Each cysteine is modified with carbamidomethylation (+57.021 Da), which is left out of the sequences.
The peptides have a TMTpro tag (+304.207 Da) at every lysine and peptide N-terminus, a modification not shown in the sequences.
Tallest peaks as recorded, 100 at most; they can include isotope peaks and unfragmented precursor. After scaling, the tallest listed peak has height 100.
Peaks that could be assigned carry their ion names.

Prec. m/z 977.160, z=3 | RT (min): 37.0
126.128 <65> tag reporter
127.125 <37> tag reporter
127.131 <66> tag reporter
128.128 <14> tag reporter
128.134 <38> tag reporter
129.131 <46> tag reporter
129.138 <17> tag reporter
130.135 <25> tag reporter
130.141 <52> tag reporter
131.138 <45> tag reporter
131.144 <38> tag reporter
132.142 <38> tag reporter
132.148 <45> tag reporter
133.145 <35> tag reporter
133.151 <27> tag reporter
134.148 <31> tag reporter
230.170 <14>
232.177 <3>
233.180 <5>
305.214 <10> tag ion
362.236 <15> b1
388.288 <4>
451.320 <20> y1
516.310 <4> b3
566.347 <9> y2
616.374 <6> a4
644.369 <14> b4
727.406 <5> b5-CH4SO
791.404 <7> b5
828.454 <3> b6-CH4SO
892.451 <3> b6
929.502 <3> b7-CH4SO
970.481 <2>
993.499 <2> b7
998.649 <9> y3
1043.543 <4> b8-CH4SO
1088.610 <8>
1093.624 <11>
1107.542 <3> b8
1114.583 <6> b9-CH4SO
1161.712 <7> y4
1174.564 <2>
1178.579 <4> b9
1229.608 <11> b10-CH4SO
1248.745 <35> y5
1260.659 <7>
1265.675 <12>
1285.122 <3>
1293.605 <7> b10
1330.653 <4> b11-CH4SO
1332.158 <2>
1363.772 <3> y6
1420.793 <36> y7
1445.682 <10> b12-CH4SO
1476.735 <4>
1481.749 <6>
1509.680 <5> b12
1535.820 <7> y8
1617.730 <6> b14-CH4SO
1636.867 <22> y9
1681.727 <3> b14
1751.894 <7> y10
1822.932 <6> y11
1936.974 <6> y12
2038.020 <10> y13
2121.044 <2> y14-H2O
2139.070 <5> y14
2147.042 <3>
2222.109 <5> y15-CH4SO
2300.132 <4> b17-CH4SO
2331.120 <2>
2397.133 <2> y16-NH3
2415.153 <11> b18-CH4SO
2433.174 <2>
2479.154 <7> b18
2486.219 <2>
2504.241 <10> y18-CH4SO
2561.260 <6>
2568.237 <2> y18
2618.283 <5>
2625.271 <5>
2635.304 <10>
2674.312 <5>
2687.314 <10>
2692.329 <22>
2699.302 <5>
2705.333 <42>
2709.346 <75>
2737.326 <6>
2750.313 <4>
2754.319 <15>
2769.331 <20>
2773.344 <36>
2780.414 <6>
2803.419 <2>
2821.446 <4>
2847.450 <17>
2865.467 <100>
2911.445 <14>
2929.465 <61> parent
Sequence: GPGQM[+15.9949]TTNADTDGDSYKDK - 0.99
Elemental formula: C104[13C]21H200N26[15N]6O45S | Calculated mass: 2928.4593 Da | Backbone bonds with an ion: 17 of 18 | Protein: Beta-adducin (Add2, Q05764)

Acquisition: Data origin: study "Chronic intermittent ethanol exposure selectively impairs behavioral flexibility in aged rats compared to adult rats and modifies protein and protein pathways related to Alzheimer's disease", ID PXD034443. The sample was taken from Rattus norvegicus. Sample details: material: hippocampus; time: young adult (8 weeks old at start); tmt mix: ethanol gavage and water gavage rats; fraction: 20. Protease: trypsin. Note that the instrument was Q Exactive HF.